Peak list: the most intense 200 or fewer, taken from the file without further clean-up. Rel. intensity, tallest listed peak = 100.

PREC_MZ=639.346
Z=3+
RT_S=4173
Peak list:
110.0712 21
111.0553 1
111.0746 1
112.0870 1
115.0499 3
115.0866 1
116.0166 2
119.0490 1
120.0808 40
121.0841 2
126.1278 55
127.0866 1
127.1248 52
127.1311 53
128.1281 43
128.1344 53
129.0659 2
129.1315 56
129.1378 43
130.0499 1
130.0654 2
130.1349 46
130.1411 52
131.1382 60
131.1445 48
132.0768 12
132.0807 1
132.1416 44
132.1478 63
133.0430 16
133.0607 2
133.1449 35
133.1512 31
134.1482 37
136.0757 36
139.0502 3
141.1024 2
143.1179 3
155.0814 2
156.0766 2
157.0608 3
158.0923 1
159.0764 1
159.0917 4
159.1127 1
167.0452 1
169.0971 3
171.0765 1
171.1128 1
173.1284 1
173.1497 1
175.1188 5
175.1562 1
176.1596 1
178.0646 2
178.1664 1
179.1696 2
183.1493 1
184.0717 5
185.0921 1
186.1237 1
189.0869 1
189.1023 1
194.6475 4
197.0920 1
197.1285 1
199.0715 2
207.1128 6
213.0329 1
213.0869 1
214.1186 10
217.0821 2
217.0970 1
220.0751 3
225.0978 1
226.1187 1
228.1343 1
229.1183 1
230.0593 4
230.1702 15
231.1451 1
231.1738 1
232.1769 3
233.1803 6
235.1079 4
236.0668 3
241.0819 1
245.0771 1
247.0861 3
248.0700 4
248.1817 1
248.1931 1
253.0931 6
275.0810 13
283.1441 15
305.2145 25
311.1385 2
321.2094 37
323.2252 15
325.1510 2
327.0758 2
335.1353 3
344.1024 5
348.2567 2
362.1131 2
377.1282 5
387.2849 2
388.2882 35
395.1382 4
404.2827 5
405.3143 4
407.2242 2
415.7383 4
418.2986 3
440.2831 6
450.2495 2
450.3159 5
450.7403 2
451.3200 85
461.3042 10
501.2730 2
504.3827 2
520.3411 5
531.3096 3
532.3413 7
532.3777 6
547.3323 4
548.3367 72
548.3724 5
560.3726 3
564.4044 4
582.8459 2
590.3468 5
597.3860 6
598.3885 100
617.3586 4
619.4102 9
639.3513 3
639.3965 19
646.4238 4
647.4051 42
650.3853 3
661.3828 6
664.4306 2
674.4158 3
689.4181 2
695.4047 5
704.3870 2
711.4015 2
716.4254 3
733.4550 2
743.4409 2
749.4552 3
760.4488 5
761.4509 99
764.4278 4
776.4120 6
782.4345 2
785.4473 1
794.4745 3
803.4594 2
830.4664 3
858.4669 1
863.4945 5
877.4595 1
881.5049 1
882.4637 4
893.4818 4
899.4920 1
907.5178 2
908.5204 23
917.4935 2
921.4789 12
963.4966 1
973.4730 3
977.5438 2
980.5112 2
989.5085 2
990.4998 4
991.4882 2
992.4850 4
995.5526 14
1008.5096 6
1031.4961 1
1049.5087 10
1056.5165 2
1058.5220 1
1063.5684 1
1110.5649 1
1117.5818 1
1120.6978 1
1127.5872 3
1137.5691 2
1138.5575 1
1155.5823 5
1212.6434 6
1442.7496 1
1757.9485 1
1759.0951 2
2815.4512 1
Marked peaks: y1 (451.3200); y2 (598.3885); y4 (908.5204); y5 (995.5526); b2 (548.3367); b3 (647.4051); b4 (761.4509); b5 (921.4789); b6 (1008.5096); b7 (1155.5823); y5-H2O (977.5438); b2-NH3 (531.3096); b4-H2O (743.4409); b6-H2O (990.4998); b6-NH3 (991.4882); b7-H2O (1137.5691); b7-NH3 (1138.5575); a2 (520.3411); a3 (619.4102); a4 (733.4550); a5 (893.4818); a6 (980.5112); a7 (1127.5872); internal VN-CO (186.1237); internal SF-CO (207.1128); internal VN (214.1186); internal SF-H2O (217.0970); internal C(cam)S-CO (220.0751); internal C(cam)S-H2O (230.0593); internal SF (235.1079); internal NC(cam)-CO (247.0861); internal C(cam)S (248.0700); internal NC(cam) (275.0810); internal FY-CO (283.1441); internal FY (311.1385); internal NC(cam)S-H2O (344.1024); internal NC(cam)S (362.1131); internal C(cam)SF-H2O (377.1282); internal C(cam)SF (395.1382); internal K(tmtpro)V-CO (504.3827); internal K(tmtpro)V (532.3777); internal K(tmtpro)VN (646.4238); immonium F (120.0808); immonium C(cam) (133.0430); immonium Y (136.0757); cleaved tag (305.2145); tag reporter (126.1278); tag reporter (127.1248); tag reporter (127.1311); tag reporter (128.1281); tag reporter (128.1344); tag reporter (129.1315); tag reporter (129.1378); tag reporter (130.1349); tag reporter (130.1411); tag reporter (131.1382); tag reporter (131.1445); tag reporter (132.1416); tag reporter (132.1478); tag reporter (133.1449); tag reporter (133.1512); tag reporter (134.1482); immonium F iso1 (121.0841)
Candidate sequences:
* DK(tmtpro)VNC(cam)SFYFK(tmtpro) 0.99
Chemical formula: C76[13C]14H136N16[15N]4O23S | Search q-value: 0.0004 | Neutral mass: 1915.016 Da

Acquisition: The origin of the sample is Rattus norvegicus. Sample details: material: hippocampus; time: young adult (8 weeks old at start); tmt mix: ethanol gavage and water gavage rats; fraction: 8. Protease for the digest: trypsin. The instrument in this experiment was Q Exactive HF.